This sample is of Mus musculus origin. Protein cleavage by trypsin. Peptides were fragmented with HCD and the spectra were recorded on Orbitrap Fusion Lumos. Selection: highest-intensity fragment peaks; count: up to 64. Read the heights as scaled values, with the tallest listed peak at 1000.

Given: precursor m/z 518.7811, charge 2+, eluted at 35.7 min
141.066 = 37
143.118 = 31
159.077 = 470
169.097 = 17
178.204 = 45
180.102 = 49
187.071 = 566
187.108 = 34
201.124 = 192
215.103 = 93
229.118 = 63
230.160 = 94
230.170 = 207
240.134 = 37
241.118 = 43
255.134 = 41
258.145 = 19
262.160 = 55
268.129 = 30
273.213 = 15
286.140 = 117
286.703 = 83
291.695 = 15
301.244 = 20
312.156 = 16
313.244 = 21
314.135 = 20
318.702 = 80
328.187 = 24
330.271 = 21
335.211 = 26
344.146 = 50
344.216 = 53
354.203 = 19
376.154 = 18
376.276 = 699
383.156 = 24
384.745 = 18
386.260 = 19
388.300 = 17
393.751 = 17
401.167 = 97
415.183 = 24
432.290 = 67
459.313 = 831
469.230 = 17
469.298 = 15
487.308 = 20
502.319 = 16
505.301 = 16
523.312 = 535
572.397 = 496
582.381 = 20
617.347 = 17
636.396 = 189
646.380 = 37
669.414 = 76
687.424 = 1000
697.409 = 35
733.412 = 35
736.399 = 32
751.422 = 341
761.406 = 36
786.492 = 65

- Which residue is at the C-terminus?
  That is lysine (K).

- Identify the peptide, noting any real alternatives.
  1. DAVDLM[+15.9949]K[+229.1629] | 99%

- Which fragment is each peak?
  m/z 159.077: a2
m/z 187.071: b2
m/z 187.108: int VD-CO
m/z 201.124: int DL-CO
m/z 215.103: int VD
m/z 229.118: int DL
m/z 230.170: whole tag
m/z 258.145: a3
m/z 268.129: b3-H2O
m/z 286.140: b3
m/z 328.187: int VDL
m/z 376.154: int DLM[+15.9949]
m/z 376.276: y1
m/z 383.156: b4-H2O
m/z 401.167: b4
m/z 459.313: y2-CH4SO
m/z 505.301: y2-H2O
m/z 523.312: y2
m/z 572.397: y3-CH4SO
m/z 636.396: y3
m/z 687.424: y4-CH4SO
m/z 733.412: y4-H2O
m/z 751.422: y4
m/z 786.492: y5-CH4SO